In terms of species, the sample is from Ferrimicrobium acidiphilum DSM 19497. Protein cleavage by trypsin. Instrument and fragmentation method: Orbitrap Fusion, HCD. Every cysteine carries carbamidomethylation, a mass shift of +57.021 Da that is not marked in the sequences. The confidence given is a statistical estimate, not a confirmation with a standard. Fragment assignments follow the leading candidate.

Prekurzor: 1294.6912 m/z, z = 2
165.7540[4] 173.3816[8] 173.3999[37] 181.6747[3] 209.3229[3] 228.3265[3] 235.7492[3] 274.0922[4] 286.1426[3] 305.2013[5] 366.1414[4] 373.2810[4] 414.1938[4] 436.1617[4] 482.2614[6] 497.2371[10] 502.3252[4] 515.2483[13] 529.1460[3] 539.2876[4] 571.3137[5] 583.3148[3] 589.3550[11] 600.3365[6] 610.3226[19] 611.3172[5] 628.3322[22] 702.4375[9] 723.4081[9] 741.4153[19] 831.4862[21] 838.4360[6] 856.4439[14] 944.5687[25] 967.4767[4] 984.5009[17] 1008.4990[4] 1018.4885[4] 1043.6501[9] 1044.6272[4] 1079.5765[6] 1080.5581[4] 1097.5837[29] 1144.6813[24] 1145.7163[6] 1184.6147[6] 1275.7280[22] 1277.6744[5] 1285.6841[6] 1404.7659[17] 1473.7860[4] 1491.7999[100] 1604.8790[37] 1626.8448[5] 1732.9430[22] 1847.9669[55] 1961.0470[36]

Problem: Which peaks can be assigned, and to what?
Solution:
y3 +LLK: 373.2810
y4 +E: 502.3252
y5 +S: 589.3550
y6 +L: 702.4375
y7 +E: 831.4862
y8 +I: 944.5687
y9 +V: 1043.6501
y10 +T: 1144.6813
y11 +M: 1275.7280
y12 +E: 1404.7659
y13 +S: 1491.7999
y14 +I: 1604.8790
y15 +Q: 1732.9430
y16 +D: 1847.9669
y17 +L: 1961.0470
b3 +ADV: 286.1426
b4 +Q: 414.1938
b5 +T: 515.2483
b6 +L: 628.3322
b7 +L: 741.4153
b8 +D: 856.4439
b9 +Q: 984.5009
b10 +I: 1097.5837
b11 +S: 1184.6147
y13-H2O: 1473.7860
b5-H2O: 497.2371
b6-H2O: 610.3226
b7-H2O: 723.4081
b8-H2O: 838.4360
b9-NH3: 967.4767
b10-H2O: 1079.5765
b10-NH3: 1080.5581
a6: 600.3365
parent-H2O²⁺: 1285.6841

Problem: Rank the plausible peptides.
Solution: ADVQTLLDQISEMTVIELSELLK
Match probability: 99%

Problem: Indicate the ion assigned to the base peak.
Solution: mz=1491.7999; ion=y13; description=the last 13 residues (SEMTVIELSELLK), charge 1+

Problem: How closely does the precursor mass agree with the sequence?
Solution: The mass error is +0.5 ppm, as the calculated m/z is 1294.6906.

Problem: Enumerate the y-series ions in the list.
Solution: y3, y4, y5, y6, y7, y8, y9, y10, y11, y12, y13, y14, y15, y16 and y17.

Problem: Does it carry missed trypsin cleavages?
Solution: No.